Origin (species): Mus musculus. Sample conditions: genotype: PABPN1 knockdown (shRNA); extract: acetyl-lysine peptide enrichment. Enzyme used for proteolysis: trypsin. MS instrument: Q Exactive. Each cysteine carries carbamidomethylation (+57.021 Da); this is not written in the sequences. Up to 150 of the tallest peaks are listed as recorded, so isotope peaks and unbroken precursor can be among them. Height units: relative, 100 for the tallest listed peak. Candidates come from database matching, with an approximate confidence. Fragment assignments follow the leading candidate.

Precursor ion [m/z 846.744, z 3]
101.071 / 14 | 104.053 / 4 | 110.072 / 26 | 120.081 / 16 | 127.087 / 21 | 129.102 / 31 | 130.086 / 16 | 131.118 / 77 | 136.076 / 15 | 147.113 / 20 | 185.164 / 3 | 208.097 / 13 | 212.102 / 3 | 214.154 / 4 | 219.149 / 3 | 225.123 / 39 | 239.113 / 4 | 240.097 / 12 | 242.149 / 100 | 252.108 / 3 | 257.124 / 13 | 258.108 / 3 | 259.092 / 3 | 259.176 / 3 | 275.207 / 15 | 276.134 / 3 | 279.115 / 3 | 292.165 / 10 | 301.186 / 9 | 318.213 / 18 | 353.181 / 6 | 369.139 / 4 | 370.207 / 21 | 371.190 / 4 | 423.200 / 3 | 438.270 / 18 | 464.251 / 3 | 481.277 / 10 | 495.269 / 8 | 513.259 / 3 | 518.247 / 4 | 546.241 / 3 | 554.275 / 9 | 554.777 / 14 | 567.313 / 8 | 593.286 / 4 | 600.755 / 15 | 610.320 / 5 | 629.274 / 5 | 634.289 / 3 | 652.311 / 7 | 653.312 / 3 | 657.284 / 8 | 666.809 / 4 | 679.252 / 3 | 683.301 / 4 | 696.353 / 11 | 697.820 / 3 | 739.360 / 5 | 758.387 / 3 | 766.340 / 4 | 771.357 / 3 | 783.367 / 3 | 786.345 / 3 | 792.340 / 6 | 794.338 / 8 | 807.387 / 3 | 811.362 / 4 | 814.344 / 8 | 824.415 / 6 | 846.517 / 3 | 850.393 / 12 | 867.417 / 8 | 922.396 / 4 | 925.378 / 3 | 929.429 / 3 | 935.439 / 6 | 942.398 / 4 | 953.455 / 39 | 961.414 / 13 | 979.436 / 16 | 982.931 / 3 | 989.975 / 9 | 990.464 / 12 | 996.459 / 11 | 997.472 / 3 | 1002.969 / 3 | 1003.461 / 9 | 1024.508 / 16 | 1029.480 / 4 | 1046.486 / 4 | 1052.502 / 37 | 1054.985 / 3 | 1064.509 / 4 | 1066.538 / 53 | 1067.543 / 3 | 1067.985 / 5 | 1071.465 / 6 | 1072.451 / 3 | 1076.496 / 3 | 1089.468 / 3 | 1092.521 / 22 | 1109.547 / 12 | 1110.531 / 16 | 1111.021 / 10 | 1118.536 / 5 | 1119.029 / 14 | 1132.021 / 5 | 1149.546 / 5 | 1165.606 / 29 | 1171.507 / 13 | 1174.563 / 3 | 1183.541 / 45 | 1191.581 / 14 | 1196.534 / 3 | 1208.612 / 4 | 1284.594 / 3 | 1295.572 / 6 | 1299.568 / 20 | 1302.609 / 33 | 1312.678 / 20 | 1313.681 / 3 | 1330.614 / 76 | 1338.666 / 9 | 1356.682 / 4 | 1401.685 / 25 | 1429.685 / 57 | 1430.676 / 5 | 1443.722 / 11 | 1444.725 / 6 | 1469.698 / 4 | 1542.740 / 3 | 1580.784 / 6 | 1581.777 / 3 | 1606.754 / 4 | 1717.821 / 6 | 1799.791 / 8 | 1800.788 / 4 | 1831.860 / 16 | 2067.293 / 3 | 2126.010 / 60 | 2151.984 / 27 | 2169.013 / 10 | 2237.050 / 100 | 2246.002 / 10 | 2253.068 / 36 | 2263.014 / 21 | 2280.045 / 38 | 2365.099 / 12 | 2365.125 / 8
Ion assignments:
147.11  y1 +K
318.21  y2 +K[Carbamyl]
481.28  y3 +Y
610.32  y4 +E
739.36  y5 +E
867.42  y6 +Q
996.46  y7 +E
1109.55  y8 +L
1208.61  y9 +V
2169.01  y16
242.15  b2 +LQ
370.21  b3 +Q
1052.50  b8
1183.54  b9 +M
1330.61  b10 +F
1429.69  b11 +V
1029.48  b16 2+
129.10  y1-H2O
130.09  y1-NH3
301.19  y2-NH3
464.25  y3-NH3
593.29  y4-NH3
850.39  y6-NH3
979.44  y7-NH3
1092.52  y8-NH3
1191.58  y9-NH3
1338.67  y10-NH3
1469.70  y11-NH3
1606.75  y12-NH3
929.43  y14-NH3 2+
1002.97  y15-NH3 2+
2151.98  y16-NH3
1076.50  y16-NH3 2+
2280.05  y17-NH3
225.12  b2-NH3
353.18  b3-NH3
518.25  b8-NH3 2+
214.15  a2
1024.51  a8
1302.61  a10
1401.69  a11
240.10  int EQ-H2O
252.11  int NH
257.12  int QQ
258.11  int EQ
259.09  int EE
276.13  int QF
279.12  int MF
371.19  int LEQ
423.20  int QFF
546.24  int FFNH
101.07  imm(Q)
104.05  imm(M)
110.07  imm(H)
120.08  imm(F)
136.08  imm(Y)
Putative IDs:
1) LQQFFNHHMFVLEQEEYK[Carbamyl]K [0.85]
2) something unlisted [0.15]
Formula: C117H168N30O32S
Backbone bonds with an ion: 13 of 18
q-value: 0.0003
Order not fixed by the main ion series: L1-Q2, F4-H8